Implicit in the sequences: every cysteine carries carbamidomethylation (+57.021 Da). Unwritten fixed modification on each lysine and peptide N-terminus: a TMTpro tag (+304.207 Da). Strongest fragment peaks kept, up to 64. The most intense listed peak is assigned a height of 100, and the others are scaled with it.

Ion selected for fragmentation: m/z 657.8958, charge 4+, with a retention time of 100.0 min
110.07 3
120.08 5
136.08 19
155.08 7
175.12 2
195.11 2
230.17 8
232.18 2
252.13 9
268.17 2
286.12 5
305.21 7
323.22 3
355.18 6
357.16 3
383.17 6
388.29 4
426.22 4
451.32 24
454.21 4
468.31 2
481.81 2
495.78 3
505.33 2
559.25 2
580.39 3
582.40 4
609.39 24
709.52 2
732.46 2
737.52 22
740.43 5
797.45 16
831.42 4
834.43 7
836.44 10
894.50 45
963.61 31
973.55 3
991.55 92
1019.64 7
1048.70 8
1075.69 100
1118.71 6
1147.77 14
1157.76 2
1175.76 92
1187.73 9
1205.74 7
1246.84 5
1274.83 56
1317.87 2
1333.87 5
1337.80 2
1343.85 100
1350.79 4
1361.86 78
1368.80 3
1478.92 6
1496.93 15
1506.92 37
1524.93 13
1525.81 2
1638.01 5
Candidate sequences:
  KPELVVSYLPPGMASK | very high, 99%
Modified residues: only the fixed ones
Monoisotopic mass: 2627.5542 Da
Error: -0.0 ppm
Protein match: General transcription factor II-I (Gtf2i, Q9ESZ8)
Location: 645-660
Measured neutral mass: 2627.554 Da
Residues whose order the peaks leave open: P2-E3, L4-V5, A14-S15
Labelled peaks:
136.08,imm Y
155.08,PG internal
195.11,PP internal
252.13,PPG internal
286.12,PGM internal
305.21,intact tag
357.16,PGMA internal
383.17,PPGM internal
451.32,y1
454.21,PPGMA internal
609.39,y3
709.52,a1
737.52,b1
740.43,y4
797.45,y5
894.50,y6
963.61,b3
973.55,y7-H2O
991.55,y7
1147.77,a5
1157.76,b5-H2O
1175.76,b5
1246.84,a6
1274.83,b6
1333.87,a7
1343.85,b7-H2O
1361.86,b7
1496.93,a8
1506.92,b8-H2O
1524.93,b8
1638.01,b9

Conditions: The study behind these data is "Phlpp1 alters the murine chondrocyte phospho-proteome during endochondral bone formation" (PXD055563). Species: Mus musculus. Conditions of this sample: material: chondrocytes; extract: total protein (unenriched); fraction: 09. Proteolytic enzyme: trypsin. Source instrument: Orbitrap Fusion Lumos.